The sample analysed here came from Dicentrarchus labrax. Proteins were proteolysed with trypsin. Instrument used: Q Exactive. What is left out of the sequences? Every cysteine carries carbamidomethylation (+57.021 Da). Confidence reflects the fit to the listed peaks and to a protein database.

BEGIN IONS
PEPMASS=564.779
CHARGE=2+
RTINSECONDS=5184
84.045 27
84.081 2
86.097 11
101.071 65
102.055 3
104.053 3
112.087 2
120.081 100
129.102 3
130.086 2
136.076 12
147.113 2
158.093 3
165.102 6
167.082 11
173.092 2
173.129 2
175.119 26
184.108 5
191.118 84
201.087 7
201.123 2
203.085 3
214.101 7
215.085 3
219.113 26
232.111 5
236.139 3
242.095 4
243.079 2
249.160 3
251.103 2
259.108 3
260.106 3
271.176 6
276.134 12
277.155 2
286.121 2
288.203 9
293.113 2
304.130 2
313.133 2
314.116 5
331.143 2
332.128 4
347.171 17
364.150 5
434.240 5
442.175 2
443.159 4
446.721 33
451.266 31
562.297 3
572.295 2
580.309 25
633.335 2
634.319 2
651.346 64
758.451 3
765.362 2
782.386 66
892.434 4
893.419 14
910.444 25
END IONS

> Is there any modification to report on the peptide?
No.

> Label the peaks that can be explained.
y(1) at 175.12, y(2) at 288.20, y(3) at 451.27, y(4) at 580.31, y(5) at 651.35, y(6) at 782.39, y(7) at 910.44, b(2) at 219.11, b(3) at 347.17, y(1)-NH3 at 158.09, y(2)-NH3 at 271.18, y(3)-NH3 at 434.24, y(4)-H2O at 562.30, y(5)-H2O at 633.34, y(5)-NH3 at 634.32, y(6)-NH3 at 765.36, y(7)-H2O at 892.43, y(7)-NH3 at 893.42, y(7)-H2O²⁺ at 446.72, a(2) at 191.12, internal-AE-CO at 173.09, internal-AE at 201.09, internal-MA at 203.09, internal-QM-CO at 232.11, internal-YL-CO at 249.16, internal-QM at 260.11, internal-FQ at 276.13, internal-YL at 277.16, internal-EY at 293.11, internal-MAE-H2O at 314.12, internal-QMA at 331.14, internal-MAE at 332.13, internal-AEY at 364.15, imm. E-H2O at 84.05, imm. L/I at 86.10, imm. Q at 101.07, imm. E at 102.06, imm. M at 104.05, imm. R-NH3 at 112.09, imm. F at 120.08, imm. Y at 136.08

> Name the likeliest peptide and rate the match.
- AFQMAEYLR: near certain, 99%

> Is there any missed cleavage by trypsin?
None.

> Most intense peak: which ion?
m/z 120.081 is assigned as imm. F, that is, the immonium ion of phenylalanine.